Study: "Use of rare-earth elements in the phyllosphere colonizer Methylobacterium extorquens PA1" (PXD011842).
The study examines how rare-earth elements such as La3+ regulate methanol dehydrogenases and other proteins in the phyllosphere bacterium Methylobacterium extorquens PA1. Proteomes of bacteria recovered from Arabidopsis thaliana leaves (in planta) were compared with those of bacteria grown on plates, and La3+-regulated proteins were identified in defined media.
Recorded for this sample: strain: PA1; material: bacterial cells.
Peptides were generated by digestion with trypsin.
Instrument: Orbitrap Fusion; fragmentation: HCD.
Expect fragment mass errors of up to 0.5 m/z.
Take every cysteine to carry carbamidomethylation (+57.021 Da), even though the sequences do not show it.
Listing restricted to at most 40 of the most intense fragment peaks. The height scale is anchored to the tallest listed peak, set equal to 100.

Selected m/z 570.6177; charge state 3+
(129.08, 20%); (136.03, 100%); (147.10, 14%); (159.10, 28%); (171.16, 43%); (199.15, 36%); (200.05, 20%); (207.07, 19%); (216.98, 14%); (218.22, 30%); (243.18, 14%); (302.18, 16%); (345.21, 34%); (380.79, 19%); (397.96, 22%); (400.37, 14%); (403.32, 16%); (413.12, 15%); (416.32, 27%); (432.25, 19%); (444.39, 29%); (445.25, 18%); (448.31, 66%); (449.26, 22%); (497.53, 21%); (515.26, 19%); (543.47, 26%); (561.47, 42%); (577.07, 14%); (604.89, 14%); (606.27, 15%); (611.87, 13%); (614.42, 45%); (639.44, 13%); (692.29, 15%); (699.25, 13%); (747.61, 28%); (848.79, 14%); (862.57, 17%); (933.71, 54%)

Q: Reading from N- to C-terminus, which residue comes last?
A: Lysine, K.

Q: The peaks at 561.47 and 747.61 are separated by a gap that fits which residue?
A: Here the gap is 186.14, a match for tryptophan (W) with its residue mass of 186.08.

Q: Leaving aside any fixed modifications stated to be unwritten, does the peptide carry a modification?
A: The answer is no.

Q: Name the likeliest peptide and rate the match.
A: VVSEQAYADWLTEAK
Probability: 99%
Competing matches: nothing close

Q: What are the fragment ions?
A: 136.03 Y immonium | 448.31 y4 | 933.71 y8 | 614.42 b6 | 171.16 a2 | 561.47 y5 | 199.15 b2 | 218.22 y2 | 747.61 y6 | 159.10 W immonium | 543.47 b5 or y5-H2O | 449.26 y4 isotope | 862.57 y7 | 147.10 y1

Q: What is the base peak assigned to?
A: mz=136.03; ion=Y immonium; description=the immonium ion of tyrosine